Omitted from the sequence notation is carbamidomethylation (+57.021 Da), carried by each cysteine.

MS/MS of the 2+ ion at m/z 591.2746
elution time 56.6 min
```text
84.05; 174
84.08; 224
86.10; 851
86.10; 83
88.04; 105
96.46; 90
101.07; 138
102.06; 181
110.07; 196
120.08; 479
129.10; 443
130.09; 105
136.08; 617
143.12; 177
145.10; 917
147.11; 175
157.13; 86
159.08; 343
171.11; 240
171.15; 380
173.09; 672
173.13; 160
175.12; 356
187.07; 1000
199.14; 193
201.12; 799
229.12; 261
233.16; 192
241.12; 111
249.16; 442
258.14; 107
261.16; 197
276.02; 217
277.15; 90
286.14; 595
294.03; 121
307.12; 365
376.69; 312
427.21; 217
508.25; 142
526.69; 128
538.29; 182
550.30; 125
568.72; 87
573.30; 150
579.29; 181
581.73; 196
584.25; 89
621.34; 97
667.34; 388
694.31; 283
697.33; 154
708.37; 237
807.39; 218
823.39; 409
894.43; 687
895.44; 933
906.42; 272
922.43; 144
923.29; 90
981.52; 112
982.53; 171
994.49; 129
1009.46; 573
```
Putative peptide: TASDLDAFGER
Match probability: 99%
PTMs: none; Monoisotopic mass: 1180.5360 Da; Share of listed intensity explained: 28%; Bonds covered: 7 of 10; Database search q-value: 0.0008; From protein: Ras-related protein Rab-30 (WBGene00092047, A0A2A6BR29); Protein positions: 302-312; Observed mass: 1180.535 Da
Assigned peaks:
84.05	imm. E-H2O
86.10	imm. L/I
88.04	imm. D
102.06	imm. E
120.08	imm. F
145.10	a2
173.09	b2
175.12	y1
508.25	y4
579.29	y5
694.31	y6
807.39	y7
922.43	y8
1009.46	y9

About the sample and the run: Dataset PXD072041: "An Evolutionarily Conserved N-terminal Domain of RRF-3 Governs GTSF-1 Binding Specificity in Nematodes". Organisms in this study: Caenorhabditis briggsae and Pristionchus pacificus. Conditions of this sample: material: whole animals (gravid adults); genotype: wild type; treatment: IgG control (rabbit IgG); time: adult; extract: immunoprecipitation. Proteins were cut into peptides with trypsin. Precursors were fragmented using HCD; instrument: Q Exactive Plus.